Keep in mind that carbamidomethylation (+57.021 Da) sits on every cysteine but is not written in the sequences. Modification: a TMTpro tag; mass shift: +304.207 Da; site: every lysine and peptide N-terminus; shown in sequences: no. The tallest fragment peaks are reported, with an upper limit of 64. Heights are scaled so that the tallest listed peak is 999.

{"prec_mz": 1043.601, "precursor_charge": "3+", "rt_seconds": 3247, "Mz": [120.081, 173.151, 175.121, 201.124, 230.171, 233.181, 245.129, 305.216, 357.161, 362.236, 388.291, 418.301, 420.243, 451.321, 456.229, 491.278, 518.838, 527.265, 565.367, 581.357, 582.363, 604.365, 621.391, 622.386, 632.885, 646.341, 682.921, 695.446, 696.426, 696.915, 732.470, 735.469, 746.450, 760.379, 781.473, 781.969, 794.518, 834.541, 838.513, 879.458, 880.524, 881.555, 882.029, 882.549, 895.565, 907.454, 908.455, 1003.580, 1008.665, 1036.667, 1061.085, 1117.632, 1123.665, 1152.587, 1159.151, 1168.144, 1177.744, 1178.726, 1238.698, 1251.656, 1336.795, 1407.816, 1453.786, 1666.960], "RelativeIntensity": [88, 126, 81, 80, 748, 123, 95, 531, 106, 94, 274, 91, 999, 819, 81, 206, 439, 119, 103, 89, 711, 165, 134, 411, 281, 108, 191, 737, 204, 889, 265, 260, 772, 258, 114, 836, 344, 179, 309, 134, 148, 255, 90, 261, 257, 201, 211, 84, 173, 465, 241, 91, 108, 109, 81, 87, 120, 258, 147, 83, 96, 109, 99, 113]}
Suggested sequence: GELKPMQVALSQDDLTVLMK (firm, 99%)
Modifications: only the fixed ones; Chemical formula: C120[13C]21H241N27[15N]6O40S2; Monoisotopic mass: 3127.7807 Da; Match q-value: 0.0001
Interpreted peaks:
451.32	y1
582.36	y2
695.45	y3
794.52	y4
895.57	y5
1123.67	y7
1238.70	y8
1453.79	y10
362.24	b1
491.28	b2
604.37	b3
1036.67	b4
518.84	b4++
632.89	b6++
696.92	b7++
746.45	b8++
781.97	b9++
838.51	b10++
882.03	b11++
1003.58	b13++
1061.09	b14++
1117.63	b15++
1168.14	b16++
1159.15	b16-H2O++
201.12	int. LS
357.16	int. PMQ
456.23	int. PMQV
527.27	int. PMQVA
305.22	whole tag
Apparently also in the isolation window: DPENFPFVVLGNK (2+), giving y2 565.37, y3 622.39, b3 646.34, y4 735.47, b4 760.38, y5 834.54, b5 907.45

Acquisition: The sample derives from Mus musculus. Recorded for this sample: material: medial prefrontal cortex. Protease for the digest: trypsin. Measured on Orbitrap Fusion Lumos.